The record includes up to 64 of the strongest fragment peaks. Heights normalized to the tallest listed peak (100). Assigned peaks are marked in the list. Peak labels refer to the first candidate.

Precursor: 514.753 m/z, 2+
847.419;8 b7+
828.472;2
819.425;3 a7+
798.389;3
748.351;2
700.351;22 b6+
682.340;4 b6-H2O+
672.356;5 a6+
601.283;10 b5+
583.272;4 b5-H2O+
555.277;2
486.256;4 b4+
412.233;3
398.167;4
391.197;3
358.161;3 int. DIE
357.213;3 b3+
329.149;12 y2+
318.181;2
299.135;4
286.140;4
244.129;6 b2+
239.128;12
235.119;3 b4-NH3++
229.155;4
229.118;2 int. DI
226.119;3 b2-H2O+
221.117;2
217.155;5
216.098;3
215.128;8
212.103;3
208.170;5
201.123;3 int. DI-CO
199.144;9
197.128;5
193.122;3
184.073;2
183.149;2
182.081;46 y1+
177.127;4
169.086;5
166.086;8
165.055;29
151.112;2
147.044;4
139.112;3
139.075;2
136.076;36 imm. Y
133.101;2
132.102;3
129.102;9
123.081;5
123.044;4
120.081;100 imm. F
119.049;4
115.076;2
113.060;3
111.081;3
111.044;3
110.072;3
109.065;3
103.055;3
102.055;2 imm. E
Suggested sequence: KDIEDVFY (high)
Molecular formula: C48H69N9O16 | Theoretical neutral mass: 1027.4862 Da | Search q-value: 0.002 | From protein: Serine/arginine-rich splicing factor 1 (Srsf1, Q6PDM2) | Position in protein: 30-37 | Observed mass: 1027.491 Da | Residues whose order the peaks leave open: K1-D2

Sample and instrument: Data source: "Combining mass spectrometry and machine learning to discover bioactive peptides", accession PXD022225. organism=Mus musculus. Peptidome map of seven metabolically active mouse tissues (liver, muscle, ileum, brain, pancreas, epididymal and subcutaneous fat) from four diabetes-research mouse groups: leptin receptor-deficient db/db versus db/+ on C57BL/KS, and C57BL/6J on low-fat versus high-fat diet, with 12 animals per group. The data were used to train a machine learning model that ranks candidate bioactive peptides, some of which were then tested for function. The sample: material: brain; strain: C57BL/KS; genotype: Lepr db/+; health: lean control; time: age 15 weeks. The spectra come from peptides that were not subjected to protease digestion. Fragmentation mode: HCD.